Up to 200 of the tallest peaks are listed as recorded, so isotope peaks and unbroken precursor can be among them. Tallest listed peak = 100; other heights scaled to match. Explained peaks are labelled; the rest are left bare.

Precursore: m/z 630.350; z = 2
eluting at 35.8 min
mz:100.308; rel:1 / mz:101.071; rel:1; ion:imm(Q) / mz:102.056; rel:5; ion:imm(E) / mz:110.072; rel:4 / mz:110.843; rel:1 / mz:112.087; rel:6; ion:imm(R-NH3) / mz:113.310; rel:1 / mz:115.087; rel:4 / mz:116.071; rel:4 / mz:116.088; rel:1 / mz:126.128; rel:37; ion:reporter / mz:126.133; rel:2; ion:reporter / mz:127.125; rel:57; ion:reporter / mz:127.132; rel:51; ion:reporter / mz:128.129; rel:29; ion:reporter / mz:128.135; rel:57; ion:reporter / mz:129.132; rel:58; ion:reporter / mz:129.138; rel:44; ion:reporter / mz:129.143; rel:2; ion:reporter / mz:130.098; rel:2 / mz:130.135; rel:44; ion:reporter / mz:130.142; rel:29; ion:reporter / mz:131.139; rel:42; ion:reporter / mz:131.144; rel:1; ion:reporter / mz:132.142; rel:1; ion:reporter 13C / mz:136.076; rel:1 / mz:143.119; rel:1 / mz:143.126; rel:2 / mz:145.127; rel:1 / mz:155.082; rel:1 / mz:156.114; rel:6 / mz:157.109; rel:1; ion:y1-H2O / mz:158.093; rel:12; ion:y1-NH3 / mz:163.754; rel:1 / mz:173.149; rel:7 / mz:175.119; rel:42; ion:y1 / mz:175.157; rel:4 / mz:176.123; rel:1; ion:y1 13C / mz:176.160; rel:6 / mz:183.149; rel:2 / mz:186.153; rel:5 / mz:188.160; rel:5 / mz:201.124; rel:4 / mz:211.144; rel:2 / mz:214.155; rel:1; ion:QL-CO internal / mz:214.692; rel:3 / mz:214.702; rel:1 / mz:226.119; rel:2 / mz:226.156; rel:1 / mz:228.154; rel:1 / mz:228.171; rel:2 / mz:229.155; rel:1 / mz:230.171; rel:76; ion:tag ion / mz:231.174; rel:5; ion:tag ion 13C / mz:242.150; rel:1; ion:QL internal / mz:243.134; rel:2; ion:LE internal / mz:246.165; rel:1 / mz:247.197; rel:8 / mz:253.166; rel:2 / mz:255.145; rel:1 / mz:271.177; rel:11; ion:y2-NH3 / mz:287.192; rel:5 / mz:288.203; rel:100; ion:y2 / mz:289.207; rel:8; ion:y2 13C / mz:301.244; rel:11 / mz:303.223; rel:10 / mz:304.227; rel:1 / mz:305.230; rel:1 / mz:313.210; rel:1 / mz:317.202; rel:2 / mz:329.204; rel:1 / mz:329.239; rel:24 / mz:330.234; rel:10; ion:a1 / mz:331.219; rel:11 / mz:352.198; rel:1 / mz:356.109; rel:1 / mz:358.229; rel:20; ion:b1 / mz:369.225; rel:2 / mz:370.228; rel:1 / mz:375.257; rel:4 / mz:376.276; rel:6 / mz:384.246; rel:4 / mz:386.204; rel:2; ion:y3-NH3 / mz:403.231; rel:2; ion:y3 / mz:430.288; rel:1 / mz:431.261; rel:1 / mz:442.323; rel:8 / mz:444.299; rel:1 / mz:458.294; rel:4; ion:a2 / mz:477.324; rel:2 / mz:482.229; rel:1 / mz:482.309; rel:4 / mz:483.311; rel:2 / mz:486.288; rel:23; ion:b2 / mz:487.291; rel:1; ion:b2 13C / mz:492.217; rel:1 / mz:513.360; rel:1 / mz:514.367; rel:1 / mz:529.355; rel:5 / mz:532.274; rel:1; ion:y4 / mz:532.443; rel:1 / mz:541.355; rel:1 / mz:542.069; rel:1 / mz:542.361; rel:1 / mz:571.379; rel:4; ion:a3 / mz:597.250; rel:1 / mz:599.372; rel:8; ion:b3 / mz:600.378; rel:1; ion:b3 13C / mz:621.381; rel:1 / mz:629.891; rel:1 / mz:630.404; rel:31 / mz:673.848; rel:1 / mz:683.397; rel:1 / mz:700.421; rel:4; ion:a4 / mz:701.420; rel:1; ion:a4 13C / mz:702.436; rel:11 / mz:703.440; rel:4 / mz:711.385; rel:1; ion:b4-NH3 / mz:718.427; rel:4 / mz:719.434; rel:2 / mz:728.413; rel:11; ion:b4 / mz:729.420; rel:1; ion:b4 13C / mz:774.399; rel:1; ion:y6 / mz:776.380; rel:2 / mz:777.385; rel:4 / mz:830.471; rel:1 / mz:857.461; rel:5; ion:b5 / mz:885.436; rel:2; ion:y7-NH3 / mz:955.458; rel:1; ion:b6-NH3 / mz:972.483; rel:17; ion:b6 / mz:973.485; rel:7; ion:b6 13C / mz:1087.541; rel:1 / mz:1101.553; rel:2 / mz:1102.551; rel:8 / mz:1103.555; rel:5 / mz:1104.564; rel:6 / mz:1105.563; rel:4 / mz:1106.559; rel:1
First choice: (+229.16)-QQLEEDLR
Match confidence: highly likely, 90%
PTMs: a TMT 6/10/11-plex tag on the N-terminus; Chemical formula: C50[13C]4H91N14[15N]O19; Theoretical neutral mass: 1258.6720 Da; Share of listed intensity explained: 74%; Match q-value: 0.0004; Taxon: Mus musculus; Order not fixed by the main ion series: none

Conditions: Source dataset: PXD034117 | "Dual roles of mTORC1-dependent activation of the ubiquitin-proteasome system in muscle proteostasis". Source organism: Mus musculus. Recorded for this sample: material: skeletal muscle. Protease: trypsin. Analysis was carried out on Q Exactive HF.